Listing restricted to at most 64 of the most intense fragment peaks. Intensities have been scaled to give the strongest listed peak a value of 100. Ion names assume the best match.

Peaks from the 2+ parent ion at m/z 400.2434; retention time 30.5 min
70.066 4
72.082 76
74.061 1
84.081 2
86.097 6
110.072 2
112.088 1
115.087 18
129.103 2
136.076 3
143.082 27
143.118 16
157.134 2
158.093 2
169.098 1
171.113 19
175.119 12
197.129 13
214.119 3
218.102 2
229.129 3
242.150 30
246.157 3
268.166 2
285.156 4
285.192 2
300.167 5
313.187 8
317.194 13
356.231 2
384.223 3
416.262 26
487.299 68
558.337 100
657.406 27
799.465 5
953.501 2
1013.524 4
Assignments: y1 +R = 175.12, y2 +A = 246.16, y3 +A = 317.19, y4 +V = 416.26, y5 +A = 487.30, y6 +A = 558.34, y7 +V = 657.41, b2 +AA = 143.08, b3 +V = 242.15, b4 +A = 313.19, b5 +A = 384.22, y1-NH3 = 158.09, y2-NH3 = 229.13, y3-NH3 = 300.17, a2 = 115.09, a4 = 285.19, a5 = 356.23, int AV-CO = 143.12, int AV = 171.11, immonium V = 72.08, immonium R-NH3 = 112.09
Possible peptides:
1) AAVAAVAAR | very strong, 99%
Chemical formula: C34H62N12O10; Mass error: +1.3 ppm; Bond coverage: 7 of 8; Protein: Neutral alpha-glucosidase AB (GANAB, Q14697); Observed mass: 798.472 Da

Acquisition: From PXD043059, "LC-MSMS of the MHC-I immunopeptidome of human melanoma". The material is from Homo sapiens. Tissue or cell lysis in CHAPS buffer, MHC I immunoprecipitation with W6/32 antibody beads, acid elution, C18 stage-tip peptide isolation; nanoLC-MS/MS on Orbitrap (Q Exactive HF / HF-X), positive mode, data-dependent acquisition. Sample details: extract: MHC class I immunoprecipitated peptides. No digest: the peptides were measured without adding a protease.